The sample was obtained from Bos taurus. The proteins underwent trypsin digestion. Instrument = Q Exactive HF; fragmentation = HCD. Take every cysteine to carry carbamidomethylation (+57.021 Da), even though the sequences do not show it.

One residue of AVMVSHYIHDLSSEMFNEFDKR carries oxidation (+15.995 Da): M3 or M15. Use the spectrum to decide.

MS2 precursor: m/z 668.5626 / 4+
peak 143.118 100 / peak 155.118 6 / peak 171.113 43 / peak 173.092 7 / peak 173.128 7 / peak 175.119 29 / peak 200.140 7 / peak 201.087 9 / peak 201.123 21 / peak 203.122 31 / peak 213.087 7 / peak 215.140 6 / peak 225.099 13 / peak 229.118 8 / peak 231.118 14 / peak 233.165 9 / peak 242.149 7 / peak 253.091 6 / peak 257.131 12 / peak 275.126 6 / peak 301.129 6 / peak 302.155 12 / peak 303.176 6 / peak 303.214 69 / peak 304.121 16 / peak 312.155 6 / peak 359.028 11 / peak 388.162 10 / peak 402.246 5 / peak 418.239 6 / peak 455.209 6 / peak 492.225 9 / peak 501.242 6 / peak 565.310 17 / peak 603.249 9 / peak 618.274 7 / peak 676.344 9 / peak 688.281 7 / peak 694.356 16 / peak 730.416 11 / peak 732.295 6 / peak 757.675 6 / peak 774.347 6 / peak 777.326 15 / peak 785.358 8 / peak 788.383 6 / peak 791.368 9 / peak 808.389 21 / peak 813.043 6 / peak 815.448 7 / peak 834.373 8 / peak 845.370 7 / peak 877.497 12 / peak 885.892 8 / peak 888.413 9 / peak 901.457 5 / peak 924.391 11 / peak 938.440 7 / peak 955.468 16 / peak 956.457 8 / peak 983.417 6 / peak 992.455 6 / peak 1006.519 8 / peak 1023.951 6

The location is M15: AVMVSHYIHDLSSEM[+15.9949]FNEFDKR. M15, not M3, is consistent with b3 at 302.155, y18³⁺ at 757.675 and y14²⁺ at 885.892.

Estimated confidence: 0.99
Assignments: 143.118 a2; 171.113 b2; 173.128 internal-LS-CO; 175.119 y1; 201.123 internal-LS; 203.122 internal-VM-CO; 225.099 internal-SH; 229.118 internal-DL; 231.118 internal-VM; 253.091 internal-HD; 301.129 internal-HY; 302.155 b3; 303.214 y2; 388.162 internal-SHY; 418.239 y3; 455.209 internal-MVSH; 501.242 internal-SHYI; 565.310 y4; 676.344 y5-H2O; 694.356 y5; 757.675 y18³⁺; 785.358 b14²⁺; 788.383 b7; 791.368 y6-NH3; 808.389 y6; 834.373 y20³⁺; 885.892 y14²⁺; 901.457 b8; 938.440 y7-NH3; 955.468 y7; 1023.951 y16²⁺